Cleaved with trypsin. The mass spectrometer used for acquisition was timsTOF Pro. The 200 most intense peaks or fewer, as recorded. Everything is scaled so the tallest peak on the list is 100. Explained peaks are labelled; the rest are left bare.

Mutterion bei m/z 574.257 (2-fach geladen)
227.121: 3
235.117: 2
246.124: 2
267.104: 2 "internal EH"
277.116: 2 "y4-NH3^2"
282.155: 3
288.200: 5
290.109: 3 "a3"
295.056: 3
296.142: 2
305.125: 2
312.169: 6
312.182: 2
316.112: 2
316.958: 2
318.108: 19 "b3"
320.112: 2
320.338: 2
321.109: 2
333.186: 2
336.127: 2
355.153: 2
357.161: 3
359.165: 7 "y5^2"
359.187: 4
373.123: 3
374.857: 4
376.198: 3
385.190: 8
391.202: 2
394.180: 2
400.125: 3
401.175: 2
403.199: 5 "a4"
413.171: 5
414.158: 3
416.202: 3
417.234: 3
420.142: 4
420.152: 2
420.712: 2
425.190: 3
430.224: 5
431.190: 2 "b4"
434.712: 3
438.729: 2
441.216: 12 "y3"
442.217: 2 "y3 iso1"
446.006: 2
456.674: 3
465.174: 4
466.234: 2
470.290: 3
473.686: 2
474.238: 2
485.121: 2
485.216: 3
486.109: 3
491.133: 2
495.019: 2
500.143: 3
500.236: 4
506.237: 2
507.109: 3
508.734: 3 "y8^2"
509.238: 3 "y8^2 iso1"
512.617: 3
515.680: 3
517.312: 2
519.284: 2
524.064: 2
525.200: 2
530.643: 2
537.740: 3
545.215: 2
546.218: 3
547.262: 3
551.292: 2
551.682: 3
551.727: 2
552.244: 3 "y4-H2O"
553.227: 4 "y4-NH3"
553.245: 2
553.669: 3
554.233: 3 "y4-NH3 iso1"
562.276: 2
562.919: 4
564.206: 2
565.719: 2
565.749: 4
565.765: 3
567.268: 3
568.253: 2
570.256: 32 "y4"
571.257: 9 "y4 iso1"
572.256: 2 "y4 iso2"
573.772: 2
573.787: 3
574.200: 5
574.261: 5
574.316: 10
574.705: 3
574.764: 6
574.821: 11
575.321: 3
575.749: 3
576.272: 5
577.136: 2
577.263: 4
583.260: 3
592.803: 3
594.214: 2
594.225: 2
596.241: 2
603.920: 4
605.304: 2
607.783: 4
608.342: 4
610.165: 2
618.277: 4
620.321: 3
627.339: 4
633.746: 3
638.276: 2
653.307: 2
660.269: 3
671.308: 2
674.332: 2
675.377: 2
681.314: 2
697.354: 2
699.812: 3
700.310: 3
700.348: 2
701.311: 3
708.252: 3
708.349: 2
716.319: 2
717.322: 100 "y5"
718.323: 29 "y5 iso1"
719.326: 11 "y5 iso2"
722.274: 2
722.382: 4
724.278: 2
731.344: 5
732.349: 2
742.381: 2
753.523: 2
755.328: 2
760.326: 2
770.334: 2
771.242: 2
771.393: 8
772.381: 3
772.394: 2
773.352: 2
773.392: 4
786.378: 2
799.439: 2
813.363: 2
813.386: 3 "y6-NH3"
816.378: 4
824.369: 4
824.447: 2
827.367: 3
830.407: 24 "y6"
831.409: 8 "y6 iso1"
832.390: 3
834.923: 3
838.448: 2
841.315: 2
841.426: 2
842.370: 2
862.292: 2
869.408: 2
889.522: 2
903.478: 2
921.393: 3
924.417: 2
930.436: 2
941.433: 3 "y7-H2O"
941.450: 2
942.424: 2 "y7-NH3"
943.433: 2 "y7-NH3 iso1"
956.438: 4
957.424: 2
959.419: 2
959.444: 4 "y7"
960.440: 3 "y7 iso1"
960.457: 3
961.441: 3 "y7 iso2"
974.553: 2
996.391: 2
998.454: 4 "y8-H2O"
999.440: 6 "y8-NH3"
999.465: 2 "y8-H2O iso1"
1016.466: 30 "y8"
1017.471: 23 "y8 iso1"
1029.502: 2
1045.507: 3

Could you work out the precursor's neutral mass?
1146.499 Da. Working: subtract the proton mass 1.00728 from the m/z, then multiply by 2.

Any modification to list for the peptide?
Modifications to report: none.

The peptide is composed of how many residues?
9 amino acid residues.

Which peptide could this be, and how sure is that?
MGEIFEEHR, secure

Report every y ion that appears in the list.
y3, y4, y5, y6, y7 and y8.